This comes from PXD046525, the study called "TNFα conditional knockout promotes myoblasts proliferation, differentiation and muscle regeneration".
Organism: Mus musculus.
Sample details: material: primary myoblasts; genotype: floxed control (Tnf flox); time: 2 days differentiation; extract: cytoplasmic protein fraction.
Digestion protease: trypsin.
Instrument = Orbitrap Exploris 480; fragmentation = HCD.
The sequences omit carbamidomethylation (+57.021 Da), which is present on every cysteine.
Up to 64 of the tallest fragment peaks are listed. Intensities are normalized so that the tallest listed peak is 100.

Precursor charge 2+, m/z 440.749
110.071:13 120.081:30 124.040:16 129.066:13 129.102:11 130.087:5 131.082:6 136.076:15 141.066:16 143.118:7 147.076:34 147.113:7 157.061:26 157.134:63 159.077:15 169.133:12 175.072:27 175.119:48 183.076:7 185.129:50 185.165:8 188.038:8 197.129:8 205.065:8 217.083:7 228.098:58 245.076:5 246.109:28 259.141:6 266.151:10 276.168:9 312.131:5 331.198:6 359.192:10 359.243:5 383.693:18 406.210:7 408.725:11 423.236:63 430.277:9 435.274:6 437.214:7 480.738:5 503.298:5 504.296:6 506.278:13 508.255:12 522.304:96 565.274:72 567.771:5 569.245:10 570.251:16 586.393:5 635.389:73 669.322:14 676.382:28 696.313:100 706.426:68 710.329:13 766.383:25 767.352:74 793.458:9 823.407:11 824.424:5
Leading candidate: SSALVFTR (0.99)
Matched intensity: 54%
Cleavages seen: 7 of 7
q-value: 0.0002
Taxon: Mus musculus
Specificity: one end was not made by the enzyme
Peaks accounted for:
110.071 13 ?
120.081 30 imm. F
124.040 16 ?
129.066 13 ?
129.102 11 ?
130.087 5 ?
131.082 6 SA-CO internal
136.076 15 ?
141.066 16 SA-H2O internal
143.118 7 ?
147.076 34 a2+
147.113 7 ?
157.061 26 b2-H2O+
157.134 63 AL-CO internal
159.077 15 SA internal
169.133 12 ?
175.072 27 b2+
175.119 48 y1+
183.076 7 ?
185.129 50 AL internal
185.165 8 ?
188.038 8 ?
197.129 8 ?
205.065 8 ?
217.083 7 ?
228.098 58 b3-H2O+
245.076 5 ?
246.109 28 b3+
259.141 6 y2-NH3+
266.151 10 ?
276.168 9 y2+
312.131 5 ?
331.198 6 a4+
359.192 10 b4+
359.243 5 ?
383.693 18 ?
406.210 7 y3-NH3+
408.725 11 ?
423.236 63 y3+
430.277 9 ?
435.274 6 ?
437.214 7 ?
480.738 5 ?
503.298 5 ?
504.296 6 y4-H2O+
506.278 13 ?
508.255 12 ?
522.304 96 y4+
565.274 72 ?
567.771 5 ?
569.245 10 ?
570.251 16 ?
586.393 5 ?
635.389 73 y5+
669.322 14 ?
676.382 28 ?
696.313 100 ?
706.426 68 y6+
710.329 13 ?
766.383 25 ?
767.352 74 ?
793.458 9 y7+
823.407 11 ?
824.424 5 ?